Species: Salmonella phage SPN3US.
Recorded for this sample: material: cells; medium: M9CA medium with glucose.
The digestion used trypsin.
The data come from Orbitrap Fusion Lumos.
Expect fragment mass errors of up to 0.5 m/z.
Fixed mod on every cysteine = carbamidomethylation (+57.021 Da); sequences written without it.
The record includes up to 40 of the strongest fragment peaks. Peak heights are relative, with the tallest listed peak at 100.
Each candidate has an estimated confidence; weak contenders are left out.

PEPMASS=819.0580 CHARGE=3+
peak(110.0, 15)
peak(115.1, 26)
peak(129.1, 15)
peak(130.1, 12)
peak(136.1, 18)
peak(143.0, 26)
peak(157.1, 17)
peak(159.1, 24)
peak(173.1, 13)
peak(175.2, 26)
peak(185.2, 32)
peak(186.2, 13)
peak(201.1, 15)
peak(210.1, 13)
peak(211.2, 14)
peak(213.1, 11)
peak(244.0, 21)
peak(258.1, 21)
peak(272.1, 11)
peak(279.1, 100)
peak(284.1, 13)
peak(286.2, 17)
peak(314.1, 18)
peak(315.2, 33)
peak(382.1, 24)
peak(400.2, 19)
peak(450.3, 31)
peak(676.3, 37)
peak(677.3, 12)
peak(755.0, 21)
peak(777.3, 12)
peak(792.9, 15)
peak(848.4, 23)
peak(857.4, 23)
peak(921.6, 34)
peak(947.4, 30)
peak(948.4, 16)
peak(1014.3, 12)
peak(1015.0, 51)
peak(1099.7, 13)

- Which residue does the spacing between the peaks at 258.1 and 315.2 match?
  Here the gap is 57.1, a match for glycine (G) with its residue mass of 57.0.

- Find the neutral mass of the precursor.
  2454.152 Da [(m/z − 1.00728) × 3].

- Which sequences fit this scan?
  AADGLWEEHRVEDVATPEGFAR - 99%

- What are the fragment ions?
  110.0 -> imm(H); 115.1 -> a2; 143.0 -> b2; 157.1 -> y1-H2O; 159.1 -> imm(W); 175.2 -> y1; 258.1 -> b3; 315.2 -> b4; 400.2 -> a5; 450.3 -> y4; 676.3 -> y6; 677.3 -> y6 iso1; 755.0 -> b13++; 777.3 -> y7; 848.4 -> y8; 857.4 -> y15++; 921.6 -> y16++; 947.4 -> y9; 948.4 -> y9 iso1; 1015.0 -> y17++; 1099.7 -> y19++

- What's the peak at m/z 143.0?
  The ion at m/z 143.0 is b2, corresponding to the first 2 residues (AA), charge 1+.

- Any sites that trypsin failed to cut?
  The number of missed sites is 1: after R10.